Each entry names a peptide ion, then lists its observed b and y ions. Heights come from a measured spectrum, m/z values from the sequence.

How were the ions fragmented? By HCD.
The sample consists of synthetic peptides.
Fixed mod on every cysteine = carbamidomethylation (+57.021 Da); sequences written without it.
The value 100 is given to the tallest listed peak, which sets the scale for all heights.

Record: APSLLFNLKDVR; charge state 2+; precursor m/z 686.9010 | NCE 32
169.0972	12	b_2
175.1190	8	y_1
256.1292	15	b_3
274.1874	100	y_2
369.2133	14	b_4
389.2143	7	y_3
446.2560	3	y_7++
482.2973	9	b_5
502.7980	4	y_8++
517.3093	8	y_4
559.3400	7	y_9++
602.8561	5	y_10++
629.3657	3	b_6
630.3933	7	y_5
651.3824	26	y_11++
743.4086	2	b_7
744.4363	23	y_6
856.4927	2	b_8
891.5047	58	y_7
984.5877	1	b_9
1004.5887	35	y_8
1099.6146	18	b_10
1117.6729	8	y_9
1204.7048	23	y_10
1301.7576	1	y_11

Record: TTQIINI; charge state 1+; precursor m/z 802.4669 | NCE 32
203.1026	5	b_2
246.1448	13	y_2
331.1612	100	b_3
359.2289	5	y_3
444.2453	80	b_4
472.3130	3	y_4
557.3293	11	b_5
671.3723	2	b_6

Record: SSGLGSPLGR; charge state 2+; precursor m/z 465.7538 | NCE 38
175.0713	13	b_2
175.1190	13	y_1
232.0928	18	b_3
232.1404	6	y_2
265.1583	1	y_5++
345.2245	3	y_3
442.2773	40	y_4
529.3093	17	y_5
586.3307	100	y_6
699.4148	10	y_7
756.4363	26	y_8
843.4683	2	y_9